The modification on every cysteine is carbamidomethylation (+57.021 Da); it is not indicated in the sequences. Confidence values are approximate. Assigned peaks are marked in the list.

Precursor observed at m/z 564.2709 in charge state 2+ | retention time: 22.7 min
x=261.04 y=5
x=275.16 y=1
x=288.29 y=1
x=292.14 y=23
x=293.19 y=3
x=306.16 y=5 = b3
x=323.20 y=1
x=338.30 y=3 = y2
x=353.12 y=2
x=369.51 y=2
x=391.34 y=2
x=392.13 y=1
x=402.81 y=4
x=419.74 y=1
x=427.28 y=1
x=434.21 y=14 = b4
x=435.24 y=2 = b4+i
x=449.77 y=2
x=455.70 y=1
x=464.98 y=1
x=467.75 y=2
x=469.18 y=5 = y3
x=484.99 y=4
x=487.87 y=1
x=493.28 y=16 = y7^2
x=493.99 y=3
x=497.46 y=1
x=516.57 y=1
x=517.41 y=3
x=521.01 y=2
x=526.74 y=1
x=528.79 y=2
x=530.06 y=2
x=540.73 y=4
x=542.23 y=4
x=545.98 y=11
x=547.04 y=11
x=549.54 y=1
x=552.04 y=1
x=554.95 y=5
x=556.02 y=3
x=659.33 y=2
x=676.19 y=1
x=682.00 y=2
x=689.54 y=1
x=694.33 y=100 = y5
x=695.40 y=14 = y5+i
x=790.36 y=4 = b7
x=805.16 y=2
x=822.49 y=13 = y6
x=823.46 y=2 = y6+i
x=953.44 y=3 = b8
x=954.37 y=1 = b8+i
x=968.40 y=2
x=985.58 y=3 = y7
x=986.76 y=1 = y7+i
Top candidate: AAYQPQMYR (prob. 99%)
Modifications: none
Monoisotopic mass: 1126.5230 Da
Precursor error: +3.8 ppm
Matched intensity: 60%
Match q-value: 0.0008
Organism: Trypanosoma brucei
Neutral mass: 1126.527 Da
Order not shown by the fragments: P5-Q6

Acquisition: Origin (species): Trypanosoma brucei. Sample details: material: cell lysate; treatment: affinity pull-down with TbUMSBP2 bait; extract: high-salt eluate, SDS-PAGE gel band, tryptic digest. The sample was digested using trypsin. Measured on LTQ Orbitrap (CID). Fragment masses are of low resolution, good to about 0.5 m/z.